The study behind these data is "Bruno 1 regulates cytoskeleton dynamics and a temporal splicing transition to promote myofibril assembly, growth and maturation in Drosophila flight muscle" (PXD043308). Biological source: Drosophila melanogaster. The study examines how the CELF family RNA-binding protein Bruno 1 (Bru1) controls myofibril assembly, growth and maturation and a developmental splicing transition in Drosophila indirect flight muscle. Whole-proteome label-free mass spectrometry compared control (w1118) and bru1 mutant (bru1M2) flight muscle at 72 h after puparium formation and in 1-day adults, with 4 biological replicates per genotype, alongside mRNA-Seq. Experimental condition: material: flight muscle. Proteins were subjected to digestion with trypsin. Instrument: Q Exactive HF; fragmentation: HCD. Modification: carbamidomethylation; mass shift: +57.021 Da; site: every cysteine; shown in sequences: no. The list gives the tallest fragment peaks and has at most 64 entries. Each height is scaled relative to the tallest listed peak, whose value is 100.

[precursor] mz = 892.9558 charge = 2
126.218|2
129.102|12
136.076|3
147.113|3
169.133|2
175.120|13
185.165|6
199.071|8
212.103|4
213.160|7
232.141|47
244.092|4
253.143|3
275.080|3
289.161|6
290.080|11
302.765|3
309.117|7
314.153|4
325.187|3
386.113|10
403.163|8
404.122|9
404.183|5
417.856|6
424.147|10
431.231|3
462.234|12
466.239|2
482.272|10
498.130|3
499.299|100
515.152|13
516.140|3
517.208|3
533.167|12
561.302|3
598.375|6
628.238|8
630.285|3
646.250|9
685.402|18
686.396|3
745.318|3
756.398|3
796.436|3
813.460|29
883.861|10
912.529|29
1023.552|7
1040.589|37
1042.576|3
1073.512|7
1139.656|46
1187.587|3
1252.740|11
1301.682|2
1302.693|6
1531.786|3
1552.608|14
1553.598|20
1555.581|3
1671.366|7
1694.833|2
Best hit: ENCEIVQVQSVPINR (99%)
PTMs: only the fixed ones | Precursor mass error: +4.7 ppm | Explained intensity: 65% | Bond coverage: 12 of 14 | Precursor neutral mass: 1783.897 Da
What each peak is: 175.12 = y1, 289.16 = y2, 499.30 = y4, 598.38 = y5, 685.40 = y6, 813.46 = y7, 912.53 = y8, 1040.59 = y9, 1139.66 = y10, 1252.74 = y11, 244.09 = b2, 404.12 = b3, 533.17 = b4, 646.25 = b5, 745.32 = b6, 482.27 = y4-NH3, 796.44 = y7-NH3, 1023.55 = y9-NH3, 386.11 = b3-H2O, 515.15 = b4-H2O, 516.14 = b4-NH3, 628.24 = b5-H2O, 185.17 = int IV-CO, 213.16 = int IV, 275.08 = int NC, 290.08 = int CE, 325.19 = int PIN, 403.16 = int CEI, 517.21 = int NCEI